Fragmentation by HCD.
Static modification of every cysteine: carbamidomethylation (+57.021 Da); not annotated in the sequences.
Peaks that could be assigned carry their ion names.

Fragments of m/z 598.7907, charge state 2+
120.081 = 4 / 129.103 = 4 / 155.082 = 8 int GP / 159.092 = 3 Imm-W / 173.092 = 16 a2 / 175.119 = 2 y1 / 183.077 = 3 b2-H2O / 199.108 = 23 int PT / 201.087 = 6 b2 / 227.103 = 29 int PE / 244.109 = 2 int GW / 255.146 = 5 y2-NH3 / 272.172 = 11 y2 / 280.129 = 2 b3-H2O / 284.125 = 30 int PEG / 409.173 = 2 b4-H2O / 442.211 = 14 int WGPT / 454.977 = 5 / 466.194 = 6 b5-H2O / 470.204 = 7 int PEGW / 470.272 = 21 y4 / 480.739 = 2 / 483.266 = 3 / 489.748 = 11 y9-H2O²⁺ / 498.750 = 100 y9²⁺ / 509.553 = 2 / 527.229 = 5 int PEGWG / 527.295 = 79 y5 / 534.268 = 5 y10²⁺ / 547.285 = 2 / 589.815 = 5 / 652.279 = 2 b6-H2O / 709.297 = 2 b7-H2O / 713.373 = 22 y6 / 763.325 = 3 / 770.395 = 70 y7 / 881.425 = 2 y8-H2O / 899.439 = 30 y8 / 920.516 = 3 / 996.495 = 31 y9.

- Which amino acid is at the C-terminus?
  It is arginine (R).

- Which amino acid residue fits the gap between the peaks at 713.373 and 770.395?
  Measured gap 57.022 versus residue mass 57.021: a match to glycine (G).

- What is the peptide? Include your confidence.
  EAPEGWGPTPR [0.99]

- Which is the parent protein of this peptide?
  Tumor necrosis factor receptor superfamily member 6B (TNFRSF6B, O95407), residues 237 to 247.

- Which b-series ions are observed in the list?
  b2.

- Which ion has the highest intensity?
  Ion: y9²⁺. m/z: 498.750. Corresponds to the last 9 residues (PEGWGPTPR), charge 2+.